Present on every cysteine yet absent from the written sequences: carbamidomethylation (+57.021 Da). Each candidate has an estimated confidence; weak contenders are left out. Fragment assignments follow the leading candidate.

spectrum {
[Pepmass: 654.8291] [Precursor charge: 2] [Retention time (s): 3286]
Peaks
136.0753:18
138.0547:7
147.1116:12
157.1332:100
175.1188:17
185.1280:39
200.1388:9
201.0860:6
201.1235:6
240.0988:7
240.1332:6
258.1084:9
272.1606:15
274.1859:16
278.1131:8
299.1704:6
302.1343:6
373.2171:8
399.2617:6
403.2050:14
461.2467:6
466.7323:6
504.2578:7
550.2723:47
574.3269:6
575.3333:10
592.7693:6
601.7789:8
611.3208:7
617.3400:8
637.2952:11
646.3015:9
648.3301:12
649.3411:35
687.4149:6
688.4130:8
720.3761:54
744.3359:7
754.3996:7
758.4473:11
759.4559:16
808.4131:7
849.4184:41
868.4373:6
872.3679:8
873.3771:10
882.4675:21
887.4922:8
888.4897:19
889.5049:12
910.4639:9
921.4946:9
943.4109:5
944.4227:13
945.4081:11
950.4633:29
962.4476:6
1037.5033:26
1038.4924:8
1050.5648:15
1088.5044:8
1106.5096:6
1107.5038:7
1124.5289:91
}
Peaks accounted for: a2 at 157.1332 | y1 at 175.1188 | b2 at 185.1280 | int EA at 201.0860 | int IS at 201.1235 | b3 at 272.1606 | int TEA at 302.1343 | y3 at 403.2050 | y8-H2O++ at 466.7323 | y4 at 550.2723 | y5 at 649.3411 | y6 at 720.3761 | y7 at 849.4184 | y8 at 950.4633 | y9 at 1037.5033 | y10-H2O at 1106.5096 | y10-NH3 at 1107.5038 | y10 at 1124.5289
Plausible peptides:
1) AISSTEAVFNNR, 0.99
Modifications: none; Theoretical neutral mass: 1307.6470 Da; Precursor error: -2.5 ppm; Matched intensity: 56%; Observed mass: 1307.644 Da
Further peaks fit a co-eluting peptide: ERQEAEEAKEALLQASR (3+, m/z 653.33): y4 at 461.2467 | y5 at 574.3269 | y6 at 687.4149 | y7 at 758.4473 | b7 at 872.3679 | y8 at 887.4922 | b8 at 943.4109

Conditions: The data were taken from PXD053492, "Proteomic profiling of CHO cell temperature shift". Species of origin: Cricetulus griseus. Sample conditions: strain: CHO-K1 (monoclonal antibody producing); material: cells; medium: SFM-II; treatment: 37 °C (no shift). Proteins were proteolysed with trypsin. The mass spectrometer used was Orbitrap Eclipse, with HCD as the fragmentation method.